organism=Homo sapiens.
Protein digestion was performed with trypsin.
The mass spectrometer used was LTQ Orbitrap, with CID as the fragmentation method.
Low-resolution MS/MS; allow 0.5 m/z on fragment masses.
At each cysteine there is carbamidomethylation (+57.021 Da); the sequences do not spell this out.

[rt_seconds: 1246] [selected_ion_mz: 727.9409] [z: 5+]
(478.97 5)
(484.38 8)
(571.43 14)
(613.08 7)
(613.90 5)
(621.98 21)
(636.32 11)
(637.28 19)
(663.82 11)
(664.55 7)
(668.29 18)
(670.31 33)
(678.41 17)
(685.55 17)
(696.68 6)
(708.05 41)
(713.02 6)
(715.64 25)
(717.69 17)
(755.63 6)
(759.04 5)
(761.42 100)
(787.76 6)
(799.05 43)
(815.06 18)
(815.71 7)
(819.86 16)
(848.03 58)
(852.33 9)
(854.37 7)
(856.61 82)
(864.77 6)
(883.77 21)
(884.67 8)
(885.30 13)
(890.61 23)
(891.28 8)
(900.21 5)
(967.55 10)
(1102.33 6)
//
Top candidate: DVMQNHLLQM[Dioxidation]LCLVAM[Oxidation]EKPASTNSDDVRDEK (prob. 0.15); or DVM[Dioxidation]QNHLLQMLCLVAM[Oxidation]EKPASTNSDDVRDEK (prob. 0.15)
Measured neutral mass: 3634.668 Da
Labelled peaks for the first candidate: 761.42 -> y6 | 799.05 -> y21^3+ | 708.05 -> y19^3+ | 670.31 -> y18^3+ | 621.98 -> b10^2+ | 637.28 -> y17^3+ | 815.06 -> b13^2+ | 678.41 -> b11^2+ | 891.28 -> b15-H2O^2+ or b15-NH3^2+ | 1102.33 -> b18^2+ | 900.21 -> b15^2+